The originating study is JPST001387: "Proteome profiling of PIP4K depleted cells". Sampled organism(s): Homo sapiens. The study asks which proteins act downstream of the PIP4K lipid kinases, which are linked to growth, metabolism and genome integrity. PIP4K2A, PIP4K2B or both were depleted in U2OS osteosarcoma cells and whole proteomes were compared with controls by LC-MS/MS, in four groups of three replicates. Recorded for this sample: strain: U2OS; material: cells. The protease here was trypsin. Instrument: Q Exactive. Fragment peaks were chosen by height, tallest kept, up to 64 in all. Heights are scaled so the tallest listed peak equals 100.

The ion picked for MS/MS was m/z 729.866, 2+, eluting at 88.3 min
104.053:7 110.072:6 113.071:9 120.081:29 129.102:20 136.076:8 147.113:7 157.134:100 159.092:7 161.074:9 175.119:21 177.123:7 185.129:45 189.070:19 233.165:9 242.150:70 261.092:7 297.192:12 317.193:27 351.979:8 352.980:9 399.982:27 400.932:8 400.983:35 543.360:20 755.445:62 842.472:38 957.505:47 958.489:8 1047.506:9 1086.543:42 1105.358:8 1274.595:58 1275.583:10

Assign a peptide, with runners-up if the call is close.
AIGMEDSPDLLAAR - secure, 99%

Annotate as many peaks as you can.
y1 at 175.119, y3 at 317.193, y5 at 543.360, y7 at 755.445, y8 at 842.472, y9 at 957.505, y10 at 1086.543, y12 at 1274.595, b2 at 185.129, b3 at 242.150, a2 at 157.134, internal GM-CO at 161.074, internal GM at 189.070, internal ME at 261.092, Imm-M at 104.053

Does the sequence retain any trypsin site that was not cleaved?
It has none.

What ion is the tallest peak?
That peak, m/z 157.134, is a2: the first 2 residues (AI), charge 1+, minus CO.

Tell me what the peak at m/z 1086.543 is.
Peak m/z 1086.543 -> y10: the last 10 residues (EDSPDLLAAR), charge 1+.